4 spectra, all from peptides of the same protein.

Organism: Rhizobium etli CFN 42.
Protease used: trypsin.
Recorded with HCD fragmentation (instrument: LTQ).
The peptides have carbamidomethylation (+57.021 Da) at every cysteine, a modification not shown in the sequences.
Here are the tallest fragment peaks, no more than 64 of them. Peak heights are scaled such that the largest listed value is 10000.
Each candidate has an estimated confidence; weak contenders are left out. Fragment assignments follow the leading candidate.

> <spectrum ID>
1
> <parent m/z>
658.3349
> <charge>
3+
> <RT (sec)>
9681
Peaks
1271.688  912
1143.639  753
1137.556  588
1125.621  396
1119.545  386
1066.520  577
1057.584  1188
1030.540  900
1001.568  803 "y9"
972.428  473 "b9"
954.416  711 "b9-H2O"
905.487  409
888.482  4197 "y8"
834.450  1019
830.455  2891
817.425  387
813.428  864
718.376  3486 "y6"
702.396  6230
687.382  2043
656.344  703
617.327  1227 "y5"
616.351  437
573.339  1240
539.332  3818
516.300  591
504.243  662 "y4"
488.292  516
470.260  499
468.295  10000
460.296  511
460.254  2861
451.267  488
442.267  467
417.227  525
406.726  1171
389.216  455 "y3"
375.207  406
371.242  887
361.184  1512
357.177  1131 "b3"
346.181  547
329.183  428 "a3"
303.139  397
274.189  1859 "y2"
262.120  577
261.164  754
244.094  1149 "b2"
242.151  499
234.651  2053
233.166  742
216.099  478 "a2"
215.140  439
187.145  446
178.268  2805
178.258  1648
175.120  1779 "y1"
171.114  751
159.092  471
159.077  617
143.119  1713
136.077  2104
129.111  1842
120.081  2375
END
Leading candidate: NELQADAETLGITLDDVR (prob. 0.99)

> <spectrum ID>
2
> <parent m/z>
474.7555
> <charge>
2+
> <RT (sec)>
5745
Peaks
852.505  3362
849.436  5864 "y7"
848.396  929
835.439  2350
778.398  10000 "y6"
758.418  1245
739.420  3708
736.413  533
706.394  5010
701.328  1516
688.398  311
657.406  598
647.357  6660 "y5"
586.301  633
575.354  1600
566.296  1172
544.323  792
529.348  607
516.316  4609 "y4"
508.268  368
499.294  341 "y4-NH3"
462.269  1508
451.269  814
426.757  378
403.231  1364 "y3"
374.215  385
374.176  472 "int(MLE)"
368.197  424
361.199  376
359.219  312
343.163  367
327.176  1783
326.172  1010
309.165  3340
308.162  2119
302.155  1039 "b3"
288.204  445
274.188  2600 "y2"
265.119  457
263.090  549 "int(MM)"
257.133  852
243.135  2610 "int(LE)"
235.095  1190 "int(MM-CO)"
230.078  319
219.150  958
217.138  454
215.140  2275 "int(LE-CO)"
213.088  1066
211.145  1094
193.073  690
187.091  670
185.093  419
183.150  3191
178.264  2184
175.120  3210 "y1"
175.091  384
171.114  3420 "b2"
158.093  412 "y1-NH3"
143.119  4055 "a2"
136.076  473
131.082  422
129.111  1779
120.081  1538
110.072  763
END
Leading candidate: VAMMLEVR (prob. 0.99)

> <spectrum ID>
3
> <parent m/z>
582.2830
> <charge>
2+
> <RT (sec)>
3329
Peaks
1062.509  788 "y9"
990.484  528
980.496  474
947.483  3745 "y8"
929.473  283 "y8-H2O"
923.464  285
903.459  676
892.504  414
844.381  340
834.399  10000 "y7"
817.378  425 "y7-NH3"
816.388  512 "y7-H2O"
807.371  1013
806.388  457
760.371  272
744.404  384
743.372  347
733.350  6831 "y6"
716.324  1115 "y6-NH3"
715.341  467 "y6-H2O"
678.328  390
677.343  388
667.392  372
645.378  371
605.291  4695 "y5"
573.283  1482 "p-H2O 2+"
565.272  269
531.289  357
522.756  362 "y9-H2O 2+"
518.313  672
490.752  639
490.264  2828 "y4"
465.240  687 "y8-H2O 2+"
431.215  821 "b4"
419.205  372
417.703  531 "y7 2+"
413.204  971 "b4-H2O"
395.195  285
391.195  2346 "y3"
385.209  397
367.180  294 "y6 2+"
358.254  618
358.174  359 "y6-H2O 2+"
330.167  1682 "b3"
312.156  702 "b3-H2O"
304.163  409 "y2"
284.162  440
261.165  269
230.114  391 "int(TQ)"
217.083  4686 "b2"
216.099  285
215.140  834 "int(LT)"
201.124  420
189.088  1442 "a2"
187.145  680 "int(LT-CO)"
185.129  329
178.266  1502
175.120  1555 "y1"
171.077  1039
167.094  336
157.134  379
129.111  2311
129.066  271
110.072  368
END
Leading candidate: TDLTQDVSER (prob. 0.99)

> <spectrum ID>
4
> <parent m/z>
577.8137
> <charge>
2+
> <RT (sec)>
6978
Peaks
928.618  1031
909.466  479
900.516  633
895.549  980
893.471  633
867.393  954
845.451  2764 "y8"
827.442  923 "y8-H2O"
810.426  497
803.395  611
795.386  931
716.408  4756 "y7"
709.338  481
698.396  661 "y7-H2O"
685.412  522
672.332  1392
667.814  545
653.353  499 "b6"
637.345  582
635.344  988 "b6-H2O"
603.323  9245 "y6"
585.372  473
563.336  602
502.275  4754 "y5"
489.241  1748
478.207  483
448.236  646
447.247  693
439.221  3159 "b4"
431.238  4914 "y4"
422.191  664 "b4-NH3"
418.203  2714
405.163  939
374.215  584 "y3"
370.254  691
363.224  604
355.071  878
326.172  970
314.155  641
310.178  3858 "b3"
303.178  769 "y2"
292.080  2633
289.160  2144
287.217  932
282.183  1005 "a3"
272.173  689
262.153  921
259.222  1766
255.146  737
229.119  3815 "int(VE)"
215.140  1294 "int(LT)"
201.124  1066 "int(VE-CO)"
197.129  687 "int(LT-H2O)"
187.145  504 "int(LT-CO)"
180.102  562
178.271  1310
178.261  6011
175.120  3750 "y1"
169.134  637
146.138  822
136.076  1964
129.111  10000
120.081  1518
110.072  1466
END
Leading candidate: (pyro)-QVVELTAGAQR (prob. 0.99)

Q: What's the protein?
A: Protein HflC (hflC, Q2K6H1).

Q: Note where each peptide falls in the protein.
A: VAMMLEVR (145-152), NELQADAETLGITLDDVR (153-170), TDLTQDVSER (174-183), QVVELTAGAQR (217-227).

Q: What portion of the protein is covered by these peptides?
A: They cover 15% of the protein, 47 of its 319 residues.